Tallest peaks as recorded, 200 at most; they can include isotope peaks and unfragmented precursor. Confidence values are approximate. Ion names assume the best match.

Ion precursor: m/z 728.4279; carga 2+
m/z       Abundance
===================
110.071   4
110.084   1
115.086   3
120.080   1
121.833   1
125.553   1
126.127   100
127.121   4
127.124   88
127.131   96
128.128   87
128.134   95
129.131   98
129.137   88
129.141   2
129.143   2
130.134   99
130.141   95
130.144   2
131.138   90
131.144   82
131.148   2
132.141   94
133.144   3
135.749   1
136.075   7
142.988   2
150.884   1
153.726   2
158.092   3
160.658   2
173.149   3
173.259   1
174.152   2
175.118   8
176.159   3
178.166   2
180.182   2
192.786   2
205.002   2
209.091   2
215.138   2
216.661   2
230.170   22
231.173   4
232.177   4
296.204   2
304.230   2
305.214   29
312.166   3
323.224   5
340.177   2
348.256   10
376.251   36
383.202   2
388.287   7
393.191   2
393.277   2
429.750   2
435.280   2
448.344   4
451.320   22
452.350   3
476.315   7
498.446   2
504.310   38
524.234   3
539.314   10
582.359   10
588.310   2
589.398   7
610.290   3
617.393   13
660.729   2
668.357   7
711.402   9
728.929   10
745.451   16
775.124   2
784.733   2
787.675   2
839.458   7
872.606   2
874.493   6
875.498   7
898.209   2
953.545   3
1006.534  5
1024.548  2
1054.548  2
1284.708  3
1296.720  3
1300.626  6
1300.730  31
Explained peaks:
126.127  reporter ion
127.121  reporter ion
127.124  reporter ion
127.131  reporter ion
128.128  reporter ion
128.134  reporter ion
129.131  reporter ion
129.137  reporter ion
129.141  reporter ion
129.143  reporter ion
130.134  reporter ion
130.141  reporter ion
130.144  reporter ion
131.138  reporter ion
131.144  reporter ion
131.148  reporter ion
132.141  reporter ion
133.144  reporter ion
305.214  whole tag
348.256  a1
376.251  b1
451.320  y1
476.315  a2
504.310  b2
582.359  y2
589.398  a3
617.393  b3
711.402  y3
745.451  b4
839.458  y4
874.493  b5
Top hit: (+304.21)-AQIQEMK(+304.21)
Estimated probability: 85%
Runners-up: (+304.21)-AQLQEMK(+304.21) - 15%
Molecular formula: C51[13C]14H112N12[15N]4O18S | Theoretical neutral mass: 1454.8412 Da | Intensity explained: 85% | Cleavages seen: 6 of 6 | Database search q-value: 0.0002 | Measured neutral mass: 1454.841 Da | Order not fixed by the main ion series: none

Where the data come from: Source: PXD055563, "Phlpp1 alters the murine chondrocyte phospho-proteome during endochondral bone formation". Biological source: Mus musculus. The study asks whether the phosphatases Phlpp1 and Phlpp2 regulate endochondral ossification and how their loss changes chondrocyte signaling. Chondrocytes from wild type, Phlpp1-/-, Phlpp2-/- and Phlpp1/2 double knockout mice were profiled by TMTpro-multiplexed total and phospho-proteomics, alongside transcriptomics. Conditions of this sample: material: chondrocytes; extract: total protein (unenriched); fraction: 05. Digested with trypsin. Measurements were performed with Orbitrap Fusion Lumos as the instrument.